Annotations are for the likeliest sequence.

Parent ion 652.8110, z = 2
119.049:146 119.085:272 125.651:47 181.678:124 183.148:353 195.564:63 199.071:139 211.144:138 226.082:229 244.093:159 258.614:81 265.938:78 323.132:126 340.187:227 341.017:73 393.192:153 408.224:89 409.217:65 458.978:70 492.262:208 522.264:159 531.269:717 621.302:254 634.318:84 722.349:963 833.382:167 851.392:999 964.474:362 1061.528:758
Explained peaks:
y3	393.192
y4	492.262
y5	621.302
y6	722.349
y7	851.392
y8	964.474
y9	1061.528
y9++	531.269
b2	244.093
y7-H2O	833.382
y9-H2O++	522.264
b2-H2O	226.082
b3-H2O	323.132
internal PL-CO	183.148
internal PL	211.144
internal PLE	340.187
Candidate: ENPLETEVMSR (confidence 99%)
PTMs: none | Elemental formula: C53H89N15O21S | Calculated mass: 1303.6078 Da | Error: -0.3 ppm | Intensity explained: 82% | Backbone bonds with an ion: 7 of 10 | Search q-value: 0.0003

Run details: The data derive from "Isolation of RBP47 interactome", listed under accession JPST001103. The sample under study is from Arabidopsis thaliana. The study asks whether the stress granule protein TSN acts as a scaffold for stress granule composition in Arabidopsis. GFP-RBP47 protein complexes were immunoprecipitated from leaves of wild-type and tsn1 tsn2 double knockout plants under normal (23°C) or heat stress (39°C, 60 min) conditions. Free-GFP plants were the control, with two biological replicates. Sample details: material: leaf; extract: anti-GFP immunoprecipitate, on-bead tryptic digest. For digestion, trypsin was used. These spectra were measured on LTQ Orbitrap.